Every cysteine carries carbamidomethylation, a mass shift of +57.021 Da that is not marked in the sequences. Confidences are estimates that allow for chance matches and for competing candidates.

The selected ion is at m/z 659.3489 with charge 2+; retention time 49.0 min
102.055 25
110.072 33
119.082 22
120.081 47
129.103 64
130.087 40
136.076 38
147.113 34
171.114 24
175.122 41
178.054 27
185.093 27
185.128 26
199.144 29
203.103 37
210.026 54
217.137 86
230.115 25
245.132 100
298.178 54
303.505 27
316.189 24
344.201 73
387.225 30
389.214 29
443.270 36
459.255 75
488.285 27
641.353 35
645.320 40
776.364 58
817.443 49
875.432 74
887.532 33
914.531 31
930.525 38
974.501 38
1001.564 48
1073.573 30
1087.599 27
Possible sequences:
  MIVVVMGEPNTK | confident
Mods: none; Elemental formula: C57H100N14O17S2; Precursor error: +0.0 ppm; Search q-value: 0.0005; Protein match: serine-type D-Ala-D-Ala carboxypeptidase (KB449_10620, A0ABT6TF94); Stretches of unproven order: M1-I2, G7-E8, P9-T11
Marked peaks:
102.055 25 immonium E
110.072 33 ?
119.082 22 ?
120.081 47 ?
129.103 64 y1-H2O
130.087 40 y1-NH3
136.076 38 ?
147.113 34 y1
171.114 24 ?
175.122 41 ?
178.054 27 ?
185.093 27 ?
185.128 26 ?
199.144 29 internal VV
203.103 37 ?
210.026 54 ?
217.137 86 a2
230.115 25 ?
245.132 100 b2
298.178 54 ?
303.505 27 ?
316.189 24 ?
344.201 73 b3
387.225 30 ?
389.214 29 ?
443.270 36 b4
459.255 75 y4
488.285 27 ?
641.353 35 ?
645.320 40 y6
776.364 58 y7
817.443 49 ?
875.432 74 y8
887.532 33 ?
914.531 31 ?
930.525 38 ?
974.501 38 y9
1001.564 48 ?
1073.573 30 y10
1087.599 27 ?
Likely also present: TTIAIDTIVNQK/2 at m/z 658.88, with b2 203.103, b3 316.189, b4 387.225, y3 389.214, y4 488.285, y7 817.443, y8 930.525, y9 1001.564

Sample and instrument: The material is from Cohnella sp. Sample details: strain: 56 VKM B-36720; genome: JAZDQE000000000; material: culture supernatant (secretome); extract: in-gel tryptic digest. The digesting enzyme was trypsin. Peptides were fragmented with HCD and the spectra were recorded on Q Exactive HF.